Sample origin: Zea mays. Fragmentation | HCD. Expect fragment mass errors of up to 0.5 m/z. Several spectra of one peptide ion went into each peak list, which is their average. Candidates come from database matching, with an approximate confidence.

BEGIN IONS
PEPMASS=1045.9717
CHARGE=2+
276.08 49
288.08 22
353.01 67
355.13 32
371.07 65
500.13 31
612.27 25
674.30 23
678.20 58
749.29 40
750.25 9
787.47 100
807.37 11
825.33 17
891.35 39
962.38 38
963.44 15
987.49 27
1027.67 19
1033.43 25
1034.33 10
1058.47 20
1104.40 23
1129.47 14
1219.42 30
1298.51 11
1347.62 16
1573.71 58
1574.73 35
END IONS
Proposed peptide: (ac)-SASTEPEKDAAAAAATEGDEK
Probability: 99%
Alternatives: -
Monoisotopic mass: 2089.9288 Da
Cleavages seen: 11 of 20
Stretches of unproven order: S1-S3, T4-E5, P6-E7, T16-D19, E20-K21
Peak annotations: 276.08 (y2), 288.08 (b3), 371.07 (b4-18), 500.13 (b5-18), 674.30 (y14(2+)), 678.20 (y6), 749.29 (y7), 750.25 (y7 13C), 787.47 (y16(2+)), 891.35 (y9), 962.38 (y10), 963.44 (y10 13C), 987.49 (b9), 1033.43 (y11), 1034.33 (y11 13C), 1058.47 (b10), 1104.40 (y12), 1129.47 (b11), 1219.42 (y13), 1347.62 (y14), 1573.71 (y16), 1574.73 (y16 13C)